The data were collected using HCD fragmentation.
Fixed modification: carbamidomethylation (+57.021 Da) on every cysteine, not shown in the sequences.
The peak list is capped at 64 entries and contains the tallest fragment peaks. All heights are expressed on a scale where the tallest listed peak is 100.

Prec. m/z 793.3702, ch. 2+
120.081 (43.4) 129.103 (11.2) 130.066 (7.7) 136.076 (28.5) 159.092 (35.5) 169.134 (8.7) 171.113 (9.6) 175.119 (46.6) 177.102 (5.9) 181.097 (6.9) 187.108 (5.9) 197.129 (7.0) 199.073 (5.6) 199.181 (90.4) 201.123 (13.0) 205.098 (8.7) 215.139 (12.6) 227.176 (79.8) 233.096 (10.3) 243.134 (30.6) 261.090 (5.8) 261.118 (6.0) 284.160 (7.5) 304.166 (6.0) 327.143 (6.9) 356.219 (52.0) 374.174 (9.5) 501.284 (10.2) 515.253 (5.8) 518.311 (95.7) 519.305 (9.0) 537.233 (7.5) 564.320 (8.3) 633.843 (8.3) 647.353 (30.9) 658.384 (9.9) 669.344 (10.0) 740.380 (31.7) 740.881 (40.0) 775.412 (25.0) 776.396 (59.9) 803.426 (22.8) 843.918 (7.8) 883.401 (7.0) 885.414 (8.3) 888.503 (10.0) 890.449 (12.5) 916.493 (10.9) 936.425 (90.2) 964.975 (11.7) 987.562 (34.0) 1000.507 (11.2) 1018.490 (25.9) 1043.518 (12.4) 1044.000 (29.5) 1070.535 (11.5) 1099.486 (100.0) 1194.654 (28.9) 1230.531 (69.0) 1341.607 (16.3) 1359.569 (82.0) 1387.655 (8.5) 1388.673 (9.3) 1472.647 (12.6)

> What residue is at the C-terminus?
That is arginine (R).

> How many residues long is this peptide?
12 residues.

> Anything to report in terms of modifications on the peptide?
Negative.

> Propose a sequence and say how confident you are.
  ILEMYCEEPFVR, 0.99

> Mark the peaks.
120.081: immonium F
136.076: immonium Y
175.119: y1
199.181: a2
215.139: int LE-CO
227.176: b2
233.096: int EM-CO
243.134: int LE
261.090: int EM
356.219: b3
374.174: int LEM
501.284: y4-NH3
518.311: y4
647.353: y5
776.396: y6
936.425: y7
1099.486: y8
1230.531: y9
1359.569: y10
1472.647: y11

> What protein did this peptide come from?
Pseudouridylate synthase 1 homolog (PUS1, Q9Y606), residues 263 to 274.

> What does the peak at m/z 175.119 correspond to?
The ion y1 accounts for m/z 175.119: the last residue (R), charge 1+.

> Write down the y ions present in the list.
y1, y4, y5, y6, y7, y8, y9, y10 and y11.